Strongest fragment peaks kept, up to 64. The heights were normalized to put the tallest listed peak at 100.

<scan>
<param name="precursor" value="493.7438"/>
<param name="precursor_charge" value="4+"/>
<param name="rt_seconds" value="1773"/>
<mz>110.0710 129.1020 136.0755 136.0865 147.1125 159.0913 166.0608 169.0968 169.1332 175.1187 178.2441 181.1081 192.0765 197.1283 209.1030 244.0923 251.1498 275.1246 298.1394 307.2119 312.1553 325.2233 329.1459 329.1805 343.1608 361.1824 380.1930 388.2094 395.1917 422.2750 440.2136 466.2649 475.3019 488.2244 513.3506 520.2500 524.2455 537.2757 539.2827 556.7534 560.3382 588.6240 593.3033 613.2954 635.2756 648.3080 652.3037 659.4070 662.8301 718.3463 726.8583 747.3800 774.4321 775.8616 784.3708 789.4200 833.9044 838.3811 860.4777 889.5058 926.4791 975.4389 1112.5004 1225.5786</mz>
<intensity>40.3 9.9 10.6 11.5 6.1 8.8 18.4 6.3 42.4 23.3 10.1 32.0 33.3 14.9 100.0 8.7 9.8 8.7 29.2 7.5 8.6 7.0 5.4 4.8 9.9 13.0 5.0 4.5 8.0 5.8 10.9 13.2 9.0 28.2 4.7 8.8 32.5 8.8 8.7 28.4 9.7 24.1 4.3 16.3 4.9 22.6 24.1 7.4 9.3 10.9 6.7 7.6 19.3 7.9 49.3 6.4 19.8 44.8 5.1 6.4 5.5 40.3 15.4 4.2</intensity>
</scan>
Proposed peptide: AHPVDQVIHHWQYADR
Estimated probability: 99%
Lower-ranked matches: n/a
PTMs: none; Elemental formula: C89H126N28O24; Monoisotopic mass: 1970.9500 Da; Intensity explained: 74%; Cleavages seen: 13 of 15; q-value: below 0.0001; Protein's organism: Prevotella intermedia
Peaks accounted for:
110.0710 imm H
136.0755 imm Y
159.0913 imm W
169.1332 internal PV-CO
175.1187 y1
181.1081 a2
197.1283 internal PV
209.1030 b2
244.0923 internal DQ
251.1498 internal IH
275.1246 internal HH
312.1553 internal PVD
343.1608 internal VDQ
361.1824 y3
388.2094 internal IHH
440.2136 internal PVDQ
488.2244 y7^2+
520.2500 b5
524.2455 y4
539.2827 internal PVDQV
556.7534 y8^2+
588.6240 y14^3+
613.2954 y9^2+
635.2756 y5-NH3
648.3080 b6
652.3037 y5
662.8301 y10^2+
718.3463 y11-NH3^2+
726.8583 y11^2+
747.3800 b7
775.8616 y12-NH3^2+
784.3708 y12^2+
833.9044 y13^2+
838.3811 y6
975.4389 y7
1112.5004 y8
1225.5786 y9
Probable co-eluting peptide: GGVDVAQTLK [z=2] - y1 147.1125, b4 329.1459, y5 560.3382, y6 659.4070, y7 774.4321

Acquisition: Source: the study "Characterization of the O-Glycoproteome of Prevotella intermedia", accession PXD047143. Sample from Prevotella intermedia ATCC 25611 = DSM 20706. Recorded for this sample: strain: ATCC 25611. Peptides were produced with trypsin as the protease. Mass spectrometer used: Orbitrap Fusion Lumos.